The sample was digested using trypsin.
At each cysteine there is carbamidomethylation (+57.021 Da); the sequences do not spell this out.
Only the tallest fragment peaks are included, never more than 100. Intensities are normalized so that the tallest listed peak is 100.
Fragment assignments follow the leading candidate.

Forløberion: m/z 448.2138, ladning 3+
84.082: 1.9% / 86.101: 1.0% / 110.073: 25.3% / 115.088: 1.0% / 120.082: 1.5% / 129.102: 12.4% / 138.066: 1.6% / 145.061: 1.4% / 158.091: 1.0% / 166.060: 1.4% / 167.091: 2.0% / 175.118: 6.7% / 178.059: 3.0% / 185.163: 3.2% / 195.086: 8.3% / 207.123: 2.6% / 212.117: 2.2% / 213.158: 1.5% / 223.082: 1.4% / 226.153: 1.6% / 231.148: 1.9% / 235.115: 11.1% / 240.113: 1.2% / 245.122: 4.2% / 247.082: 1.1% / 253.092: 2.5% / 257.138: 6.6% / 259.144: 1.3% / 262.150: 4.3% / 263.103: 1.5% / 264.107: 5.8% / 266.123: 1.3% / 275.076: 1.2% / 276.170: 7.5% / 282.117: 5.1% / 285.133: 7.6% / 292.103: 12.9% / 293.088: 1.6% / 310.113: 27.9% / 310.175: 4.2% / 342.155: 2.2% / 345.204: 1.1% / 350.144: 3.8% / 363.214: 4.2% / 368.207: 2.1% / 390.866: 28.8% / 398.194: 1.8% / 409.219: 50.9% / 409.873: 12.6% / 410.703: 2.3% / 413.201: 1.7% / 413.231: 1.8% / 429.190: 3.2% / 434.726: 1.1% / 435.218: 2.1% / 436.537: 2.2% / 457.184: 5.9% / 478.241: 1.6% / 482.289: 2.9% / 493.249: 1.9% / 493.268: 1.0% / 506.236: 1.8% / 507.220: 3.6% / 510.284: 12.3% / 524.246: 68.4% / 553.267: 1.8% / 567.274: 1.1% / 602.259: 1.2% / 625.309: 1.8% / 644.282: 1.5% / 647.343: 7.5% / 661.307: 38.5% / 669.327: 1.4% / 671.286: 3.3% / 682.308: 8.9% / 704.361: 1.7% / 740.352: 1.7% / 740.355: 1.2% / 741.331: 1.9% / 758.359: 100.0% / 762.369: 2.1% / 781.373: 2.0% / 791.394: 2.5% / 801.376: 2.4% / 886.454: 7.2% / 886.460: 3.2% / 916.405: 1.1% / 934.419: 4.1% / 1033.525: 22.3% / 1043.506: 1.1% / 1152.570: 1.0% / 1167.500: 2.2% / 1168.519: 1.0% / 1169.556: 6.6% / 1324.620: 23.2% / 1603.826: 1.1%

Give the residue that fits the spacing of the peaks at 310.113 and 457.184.
gap=147.071; residue=phenylalanine (F); residue mass=147.068

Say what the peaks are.
| m/z | ion |
|---|---|
| 84.08 | immonium K-NH3 |
| 110.07 | immonium H |
| 120.08 | immonium F |
| 145.06 | a2 |
| 158.09 | y1-NH3 |
| 167.09 | internal-GH-CO |
| 175.12 | y1 |
| 195.09 | internal-GH |
| 226.15 | internal-KP |
| 245.12 | y2-NH3 |
| 253.09 | internal-HD |
| 257.14 | internal-HF-CO |
| 262.15 | y2 |
| 263.10 | internal-DF |
| 276.17 | internal-FK |
| 282.12 | a3 |
| 285.13 | internal-HF |
| 292.10 | b3-H2O |
| 310.11 | b3 |
| 342.16 | internal-GHF |
| 350.14 | internal-PHD |
| 363.21 | internal-KPH |
| 390.87 | y9³⁺ |
| 409.22 | y3 |
| 409.87 | y10³⁺ |
| 413.23 | internal-HFK |
| 429.19 | a4 |
| 434.73 | y7-H2O²⁺ |
| 435.22 | y7-NH3²⁺ |
| 457.18 | b4 |
| 478.24 | internal-KPHD |
| 506.24 | y4-H2O |
| 507.22 | y4-NH3 |
| 510.28 | internal-HFKP |
| 524.25 | y4 |
| 567.27 | b5-H2O |
| 644.28 | y5-NH3 |
| 661.31 | y5 |
| 740.35 | y6-H2O |
| 741.33 | y6-NH3 |
| 758.36 | y6 |
| 801.38 | b7-H2O |
| 886.45 | y7 |
| 916.41 | b8-H2O |
| 934.42 | b8 |
| 1033.53 | y8 |
| 1152.57 | y9-H2O |
| 1168.52 | b10 |

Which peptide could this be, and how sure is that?
#1 DGHFKPHDFSR (0.99)